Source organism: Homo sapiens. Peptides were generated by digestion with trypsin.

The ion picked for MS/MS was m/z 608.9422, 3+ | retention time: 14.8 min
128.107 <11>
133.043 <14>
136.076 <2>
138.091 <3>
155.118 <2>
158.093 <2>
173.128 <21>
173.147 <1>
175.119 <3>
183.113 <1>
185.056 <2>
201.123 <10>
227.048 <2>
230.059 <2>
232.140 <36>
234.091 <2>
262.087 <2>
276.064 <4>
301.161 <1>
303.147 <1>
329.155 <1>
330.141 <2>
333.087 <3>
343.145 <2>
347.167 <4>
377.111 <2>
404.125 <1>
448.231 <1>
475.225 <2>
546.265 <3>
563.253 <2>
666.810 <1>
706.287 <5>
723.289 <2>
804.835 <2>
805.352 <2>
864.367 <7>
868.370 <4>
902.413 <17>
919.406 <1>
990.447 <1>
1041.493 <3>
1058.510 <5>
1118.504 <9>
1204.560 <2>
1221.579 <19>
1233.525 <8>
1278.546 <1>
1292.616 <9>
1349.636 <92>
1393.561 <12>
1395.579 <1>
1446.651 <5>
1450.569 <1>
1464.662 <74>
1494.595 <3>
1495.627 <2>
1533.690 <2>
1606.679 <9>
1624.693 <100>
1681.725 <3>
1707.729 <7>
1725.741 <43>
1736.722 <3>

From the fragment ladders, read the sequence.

At charge 3+, a precursor m/z of 608.9422 gives a neutral mass of 1823.805 Da.

Start at 19.018 (water plus a proton) and follow the y series from the C-terminus:
y1 175.119: +156.101 = R
y2 232.140: +57.021 = G
y3 347.167: +115.027 = D
y4 475.225: +128.058 = Q
y5 546.265: +71.040 = A
y6 706.287: +160.022 = C(+57.02)
y8 902.413: +196.126 = a mass that would fit P + V
y9 1058.510: +156.097 = R
y10 1221.579: +163.069 = Y
y11 1292.616: +71.037 = A
y12 1349.636: +57.020 = G
y13 1464.662: +115.026 = D
y14 1624.693: +160.031 = C(+57.02)
y15 1725.741: +101.048 = T
Gap between the last y ion and the whole peptide (MH+): 99.07 = V

Sequence with mass gaps: VTC[+57.0215]DGAYR[gap 196.126]C[+57.0215]AQDGR.

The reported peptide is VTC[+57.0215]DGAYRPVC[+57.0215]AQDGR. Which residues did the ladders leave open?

- PV: calculated 196.121, observed 196.126
The peptide's calculated mass is 1823.804 Da.

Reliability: secure, 99%
Identified fragments:
133.043,immonium C(cam)
136.076,immonium Y
158.093,y1-NH3+
173.128,a2+
175.119,y1+
183.113,b2-H2O+
201.123,b2+
232.140,y2+
234.091,int. TC[+57.0215]-CO
262.087,int. TC[+57.0215]
276.064,int. C[+57.0215]D
329.155,y3-H2O+
330.141,y3-NH3+
333.087,int. C[+57.0215]DG
343.145,b3-H2O+
347.167,y3+
377.111,int. TC[+57.0215]D
404.125,int. C[+57.0215]DGA
448.231,int. GAYR
475.225,y4+
546.265,y5+
666.810,y12-NH3++
706.287,y6+
902.413,y8+
1041.493,y9-NH3+
1058.510,y9+
1204.560,y10-NH3+
1221.579,y10+
1292.616,y11+
1349.636,y12+
1446.651,y13-H2O+
1464.662,y13+
1606.679,y14-H2O+
1624.693,y14+
1707.729,y15-H2O+
1725.741,y15+